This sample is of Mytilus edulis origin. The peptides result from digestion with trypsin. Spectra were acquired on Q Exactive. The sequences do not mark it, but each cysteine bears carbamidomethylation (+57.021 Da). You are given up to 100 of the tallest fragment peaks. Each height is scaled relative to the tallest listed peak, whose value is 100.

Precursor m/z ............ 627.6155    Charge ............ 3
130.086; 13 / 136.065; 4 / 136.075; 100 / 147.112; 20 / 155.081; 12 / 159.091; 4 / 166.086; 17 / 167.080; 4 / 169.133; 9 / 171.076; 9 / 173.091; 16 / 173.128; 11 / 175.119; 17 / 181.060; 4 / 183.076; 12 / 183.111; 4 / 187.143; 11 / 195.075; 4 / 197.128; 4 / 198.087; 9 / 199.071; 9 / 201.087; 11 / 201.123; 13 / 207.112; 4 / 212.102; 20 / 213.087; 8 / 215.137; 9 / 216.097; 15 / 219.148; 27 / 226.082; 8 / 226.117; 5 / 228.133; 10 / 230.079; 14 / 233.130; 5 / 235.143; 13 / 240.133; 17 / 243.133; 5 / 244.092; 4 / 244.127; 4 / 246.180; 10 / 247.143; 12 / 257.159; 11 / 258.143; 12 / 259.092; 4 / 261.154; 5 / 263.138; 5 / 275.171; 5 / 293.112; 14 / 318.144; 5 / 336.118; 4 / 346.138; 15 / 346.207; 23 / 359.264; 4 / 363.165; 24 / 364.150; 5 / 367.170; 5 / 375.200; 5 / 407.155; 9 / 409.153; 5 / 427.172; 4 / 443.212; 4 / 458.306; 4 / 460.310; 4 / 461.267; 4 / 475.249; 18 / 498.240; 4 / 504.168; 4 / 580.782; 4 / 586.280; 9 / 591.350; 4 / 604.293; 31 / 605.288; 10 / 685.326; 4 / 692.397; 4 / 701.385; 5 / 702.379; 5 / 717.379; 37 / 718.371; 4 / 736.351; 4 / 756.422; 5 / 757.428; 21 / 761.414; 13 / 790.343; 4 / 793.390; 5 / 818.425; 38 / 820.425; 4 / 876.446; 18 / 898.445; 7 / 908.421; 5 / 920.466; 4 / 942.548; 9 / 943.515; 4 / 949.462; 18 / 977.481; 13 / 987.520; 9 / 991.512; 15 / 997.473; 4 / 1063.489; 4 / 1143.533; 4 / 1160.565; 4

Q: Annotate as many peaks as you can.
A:
ion	m/z
y1	147.112
y2	275.171
y3	346.207
y4	475.249
y5	604.293
y6	717.379
y7	818.425
y8	949.462
y10	1160.565
y10 2+	580.782
b2	201.087
b3	364.150
y1-NH3	130.086
y2-H2O	257.159
y2-NH3	258.143
y5-H2O	586.280
y10-NH3	1143.533
b2-H2O	183.076
b3-H2O	346.138
a2	173.091
YEN internal	407.155
LEEA internal	443.212
imm. Y	136.075

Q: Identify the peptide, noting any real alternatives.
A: EAYENNPNMTLEEAQK
Estimated probability: 0.99

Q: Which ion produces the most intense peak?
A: The ion at m/z 136.075 is imm. Y, corresponding to the immonium ion of tyrosine.

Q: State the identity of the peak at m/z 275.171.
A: Peak at m/z 275.171, assigned y2: the last 2 residues (QK), charge 1+.

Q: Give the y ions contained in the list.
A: y1, y2, y3, y4, y5, y6, y7, y8 and y10.